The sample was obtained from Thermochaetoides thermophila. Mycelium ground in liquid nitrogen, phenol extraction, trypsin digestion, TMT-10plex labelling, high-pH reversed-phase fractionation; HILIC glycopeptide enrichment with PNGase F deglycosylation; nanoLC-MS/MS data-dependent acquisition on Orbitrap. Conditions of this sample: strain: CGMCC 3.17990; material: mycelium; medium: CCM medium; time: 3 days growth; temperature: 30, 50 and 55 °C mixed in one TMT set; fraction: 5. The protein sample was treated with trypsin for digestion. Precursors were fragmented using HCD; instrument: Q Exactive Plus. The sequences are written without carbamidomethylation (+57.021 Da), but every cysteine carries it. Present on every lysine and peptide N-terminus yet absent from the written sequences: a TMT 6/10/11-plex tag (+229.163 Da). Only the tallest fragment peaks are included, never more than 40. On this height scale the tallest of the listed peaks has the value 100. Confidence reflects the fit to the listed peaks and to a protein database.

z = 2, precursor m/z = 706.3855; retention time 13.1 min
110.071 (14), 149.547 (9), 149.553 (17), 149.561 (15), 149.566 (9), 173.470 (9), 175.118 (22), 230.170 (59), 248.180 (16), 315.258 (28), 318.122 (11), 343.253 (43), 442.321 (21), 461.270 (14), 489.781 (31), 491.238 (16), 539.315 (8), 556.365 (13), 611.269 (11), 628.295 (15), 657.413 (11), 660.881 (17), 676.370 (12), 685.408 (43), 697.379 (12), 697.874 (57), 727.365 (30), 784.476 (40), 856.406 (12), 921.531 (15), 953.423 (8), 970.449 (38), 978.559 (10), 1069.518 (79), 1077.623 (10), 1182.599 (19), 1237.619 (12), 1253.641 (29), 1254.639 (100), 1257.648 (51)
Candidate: IVNEVHGVCR [confident]
Precursor mass error: -2.8 ppm
Explained intensity: 68%
Bond coverage: 9 of 9
Organism: Chaetomium thermophilum
Residues whose order the peaks leave open: none
Ion assignments:
110.071: H immonium
175.118: y1+
230.170: whole tag
315.258: a1+
318.122: y2-NH3+
343.253: b1+
442.321: b2+
461.270: b6++
489.781: b7++
491.238: y4+
539.315: b8++
556.365: b3+
611.269: y5-NH3+
628.295: y5+
657.413: a4+
685.408: b4+
697.379: prec-H2O++
697.874: prec-NH3++
727.365: y6+
784.476: b5+
856.406: y7+
921.531: b6+
953.423: y8-NH3+
970.449: y8+
978.559: b7+
1069.518: y9+
1077.623: b8+